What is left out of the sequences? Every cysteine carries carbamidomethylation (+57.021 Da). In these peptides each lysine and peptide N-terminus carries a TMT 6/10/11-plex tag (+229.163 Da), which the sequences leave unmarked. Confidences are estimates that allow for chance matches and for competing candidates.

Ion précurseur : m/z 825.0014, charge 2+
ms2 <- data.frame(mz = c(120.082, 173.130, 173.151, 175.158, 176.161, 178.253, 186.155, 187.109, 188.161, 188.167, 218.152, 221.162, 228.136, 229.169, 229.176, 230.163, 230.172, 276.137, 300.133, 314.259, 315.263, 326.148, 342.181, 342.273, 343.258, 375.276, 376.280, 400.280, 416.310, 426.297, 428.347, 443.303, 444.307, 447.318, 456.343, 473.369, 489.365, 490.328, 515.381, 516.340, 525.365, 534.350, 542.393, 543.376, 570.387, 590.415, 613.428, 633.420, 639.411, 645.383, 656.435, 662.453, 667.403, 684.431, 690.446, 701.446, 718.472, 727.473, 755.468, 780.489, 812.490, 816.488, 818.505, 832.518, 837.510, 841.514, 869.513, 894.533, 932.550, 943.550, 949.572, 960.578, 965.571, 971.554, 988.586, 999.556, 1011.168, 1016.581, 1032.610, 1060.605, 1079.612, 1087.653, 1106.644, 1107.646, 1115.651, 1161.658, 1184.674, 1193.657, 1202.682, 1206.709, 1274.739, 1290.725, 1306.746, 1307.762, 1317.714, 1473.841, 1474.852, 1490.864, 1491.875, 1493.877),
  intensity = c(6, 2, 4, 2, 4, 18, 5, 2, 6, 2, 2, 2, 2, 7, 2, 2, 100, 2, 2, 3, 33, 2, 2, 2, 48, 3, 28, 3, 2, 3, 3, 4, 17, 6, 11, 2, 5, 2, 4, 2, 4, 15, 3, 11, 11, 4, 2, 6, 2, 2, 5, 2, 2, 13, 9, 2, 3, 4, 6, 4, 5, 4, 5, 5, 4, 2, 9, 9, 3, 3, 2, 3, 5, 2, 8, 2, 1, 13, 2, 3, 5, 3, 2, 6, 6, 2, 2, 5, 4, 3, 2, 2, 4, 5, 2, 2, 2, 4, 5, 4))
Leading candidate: LLNNAGGFVSAK
Reliability: 0.99
Next best: none close
Formula: C69[13C]8H127N17[15N]2O20 | Monoisotopic mass: 1647.9714 Da | Cleavages seen: 11 of 11 | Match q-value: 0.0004 | From protein: Superfamily I DNA/RNA helicase (Dhaf_0634, B8FV53) | Residues: 787-798 | Species: Desulfitobacterium hafniense | Neutral mass: 1647.988 Da | Termini: one end was not made by the enzyme
Matched peaks: 376.280 = y_1 | 447.318 = y_2 | 534.350 = y_3 | 633.420 = y_4 | 780.489 = y_5 | 837.510 = y_6 | 894.533 = y_7 | 965.571 = y_8 | 1079.612 = y_9 | 1193.657 = y_10 | 1306.746 = y_11 | 343.258 = b_1 | 456.343 = b_2 | 570.387 = b_3 | 684.431 = b_4 | 755.468 = b_5 | 812.490 = b_6 | 869.513 = b_7 | 1016.581 = b_8 | 1115.651 = b_9 | 1202.682 = b_10 | 516.340 = y_3-H2O | 667.403 = b_4-NH3 | 999.556 = b_8-NH3 | 1184.674 = b_10-H2O | 315.263 = a_1 | 428.347 = a_2 | 542.393 = a_3 | 656.435 = a_4 | 727.473 = a_5 | 841.514 = a_7 | 988.586 = a_8 | 1087.653 = a_9 | 816.488 = precursor-NH3 2+ | 187.109 = internal-VS | 228.136 = internal-LN | 300.133 = internal-NNA | 342.181 = internal-LNN | 120.082 = Imm-F | 230.172 = tag ion

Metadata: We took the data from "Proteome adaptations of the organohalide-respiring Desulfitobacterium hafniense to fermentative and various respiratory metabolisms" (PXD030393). The sample was sourced from Desulfitobacterium hafniense DCB-2. Recorded for this sample: strain: DCB-2; material: cells; extract: OFF-Gel peptide fraction; fraction: 12. Proteolytic enzyme: trypsin. Recorded with HCD fragmentation (instrument: Orbitrap Fusion Lumos).